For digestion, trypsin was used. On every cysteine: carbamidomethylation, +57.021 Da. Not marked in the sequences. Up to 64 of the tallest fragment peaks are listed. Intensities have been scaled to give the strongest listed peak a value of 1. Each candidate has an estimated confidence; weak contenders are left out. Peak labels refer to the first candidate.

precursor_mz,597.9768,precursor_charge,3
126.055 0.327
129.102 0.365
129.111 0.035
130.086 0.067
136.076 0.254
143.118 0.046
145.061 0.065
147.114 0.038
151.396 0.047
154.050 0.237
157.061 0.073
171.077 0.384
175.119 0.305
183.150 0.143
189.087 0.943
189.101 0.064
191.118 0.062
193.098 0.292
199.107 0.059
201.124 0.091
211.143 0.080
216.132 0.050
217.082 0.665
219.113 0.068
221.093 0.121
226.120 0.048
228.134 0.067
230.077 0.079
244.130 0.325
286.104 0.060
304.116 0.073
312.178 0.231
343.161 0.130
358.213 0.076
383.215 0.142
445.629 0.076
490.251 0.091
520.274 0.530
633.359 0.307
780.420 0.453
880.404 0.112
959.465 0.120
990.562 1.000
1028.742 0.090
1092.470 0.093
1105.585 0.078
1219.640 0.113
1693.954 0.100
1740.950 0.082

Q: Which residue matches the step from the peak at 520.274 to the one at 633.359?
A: They sit 113.085 apart, and that matches leucine or isoleucine (L/I) (residue mass 113.084).

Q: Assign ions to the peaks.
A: 175.119: y1 | 312.178: y2 | 383.215: y3 | 520.274: y4 | 633.359: y5 | 780.420: y6 | 990.562: y8 | 1105.585: y9 | 1219.640: y10 | 217.082: b2 | 304.116: b3 | 286.104: b3-H2O | 189.087: a2 | 145.061: int. SG | 183.150: int. PI-CO | 211.143: int. PI | 226.120: int. SGV-H2O | 228.134: int. IN | 230.077: int. ND | 244.130: int. SGV | 343.161: int. IND | 358.213: int. PIF

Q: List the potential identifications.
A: SESGVINDPIFIHAHR
Chance of being right: 99%

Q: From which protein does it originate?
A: Inosine-5'-monophosphate dehydrogenase (guaB, P56088, Helicobacter pylori), residues 88 to 103.